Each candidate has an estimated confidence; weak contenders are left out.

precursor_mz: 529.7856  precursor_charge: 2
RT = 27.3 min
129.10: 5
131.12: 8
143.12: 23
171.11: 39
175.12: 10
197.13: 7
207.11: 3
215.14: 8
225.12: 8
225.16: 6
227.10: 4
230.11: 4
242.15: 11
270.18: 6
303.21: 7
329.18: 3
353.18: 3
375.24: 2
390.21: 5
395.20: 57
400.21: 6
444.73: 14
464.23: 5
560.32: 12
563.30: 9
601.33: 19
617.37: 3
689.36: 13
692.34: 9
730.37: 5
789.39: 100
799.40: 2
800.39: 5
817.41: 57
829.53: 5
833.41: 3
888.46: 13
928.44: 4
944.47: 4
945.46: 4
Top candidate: AVVPEMEKR [99%]
Modified residues: none; Calculated monoisotopic mass: 1057.5590 Da; Precursor mass error: -2.2 ppm; Explained intensity: 58%; Bond coverage: 6 of 8; Precursor neutral mass: 1057.557 Da
Fragment annotation:
175.12 y1 +R
303.21 y2 +K
563.30 y4 +ME
692.34 y5 +E
789.39 y6 +P
395.20 y6 2+
888.46 y7 +V
444.73 y7 2+
171.11 b2 +AV
270.18 b3 +V
143.12 a2
197.13 int(VP)
227.10 int(PE)
Likely co-fragmented peptide: LQSEPESIR/2 at m/z 529.78, with b2 242.15, b3 329.18, y3 375.24, y5 601.33, y6 730.37, y7 817.41, y8 945.46

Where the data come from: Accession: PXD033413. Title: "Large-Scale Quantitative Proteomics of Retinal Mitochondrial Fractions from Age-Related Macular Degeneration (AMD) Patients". Source organism: Homo sapiens. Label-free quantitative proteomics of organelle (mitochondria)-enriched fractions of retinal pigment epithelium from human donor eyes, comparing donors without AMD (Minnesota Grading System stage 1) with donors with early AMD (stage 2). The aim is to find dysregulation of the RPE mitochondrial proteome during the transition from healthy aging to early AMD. RPE pellets freeze/thawed, differential centrifugation to organelle-enriched fraction; surfactant cocktail extraction, precipitation, on-pellet tryptic digestion; nano-LC (65 cm C18, 180 min) Orbitrap Fusion Lumos DDA, HCD, 240k MS1 (IonStar label-free). Recorded for this sample: material: retinal pigment epithelium, organelle-enriched fraction; clinical group: no AMD (Minnesota Grading System stage 1). The protease here was trypsin. The instrument was Orbitrap Fusion Lumos.